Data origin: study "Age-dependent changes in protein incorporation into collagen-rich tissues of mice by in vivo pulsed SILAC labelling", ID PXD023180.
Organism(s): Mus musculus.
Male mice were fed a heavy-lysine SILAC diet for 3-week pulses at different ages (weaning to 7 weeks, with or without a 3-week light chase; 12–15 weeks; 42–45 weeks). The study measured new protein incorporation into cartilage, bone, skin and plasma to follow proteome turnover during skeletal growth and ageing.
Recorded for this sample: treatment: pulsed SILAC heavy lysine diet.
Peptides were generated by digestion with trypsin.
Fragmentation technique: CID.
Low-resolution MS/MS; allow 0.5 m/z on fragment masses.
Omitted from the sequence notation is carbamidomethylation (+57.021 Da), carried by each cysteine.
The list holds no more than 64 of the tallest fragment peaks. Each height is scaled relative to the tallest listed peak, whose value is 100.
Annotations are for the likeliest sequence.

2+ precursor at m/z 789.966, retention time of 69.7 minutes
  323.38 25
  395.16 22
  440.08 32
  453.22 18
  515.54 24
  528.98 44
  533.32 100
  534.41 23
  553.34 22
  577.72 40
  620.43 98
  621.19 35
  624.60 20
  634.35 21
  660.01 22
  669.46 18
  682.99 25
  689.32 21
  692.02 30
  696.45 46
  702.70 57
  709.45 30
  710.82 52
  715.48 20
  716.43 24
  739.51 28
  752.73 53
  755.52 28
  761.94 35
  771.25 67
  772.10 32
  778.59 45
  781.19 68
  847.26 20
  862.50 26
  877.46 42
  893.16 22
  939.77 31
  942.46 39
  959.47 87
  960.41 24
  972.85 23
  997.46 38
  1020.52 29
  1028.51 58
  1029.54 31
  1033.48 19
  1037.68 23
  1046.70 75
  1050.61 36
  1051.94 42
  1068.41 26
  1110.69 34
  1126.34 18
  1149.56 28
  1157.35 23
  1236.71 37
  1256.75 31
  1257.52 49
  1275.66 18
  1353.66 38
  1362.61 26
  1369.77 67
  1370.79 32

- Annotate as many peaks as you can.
  y3 = 323.38, y5 = 533.32, y6 = 620.43, y10 = 1050.61, y11 = 1149.56, y12 = 1236.71, y14²⁺ = 710.82, b10 = 959.47, b13 = 1256.75, b14 = 1369.77, y7-H2O = 715.48, y7-NH3 = 716.43, b11-H2O = 1028.51, p-H2O²⁺ = 781.19, y5 iso1 = 534.41, b10 iso1 = 960.41, b11-H2O iso1 = 1029.54, b14 iso1 = 1370.79

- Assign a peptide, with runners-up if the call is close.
    SALASVIM[Oxidation]GLSPILGK[Label:13C(6)] [0.99]

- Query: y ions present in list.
  y3, y5, y6, y10, y11, y12 and y14.

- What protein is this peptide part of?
  Serine/threonine-protein phosphatase 2A 65 kDa regulatory subunit A alpha isoform (Ppp2r1a, Q76MZ3), residues 343 to 358.

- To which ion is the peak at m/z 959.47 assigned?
  The peak at m/z 959.47 is b10: the first 10 residues (SALASVIMGL), charge 1+.

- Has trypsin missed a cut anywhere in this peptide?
  Missed cleavages: none.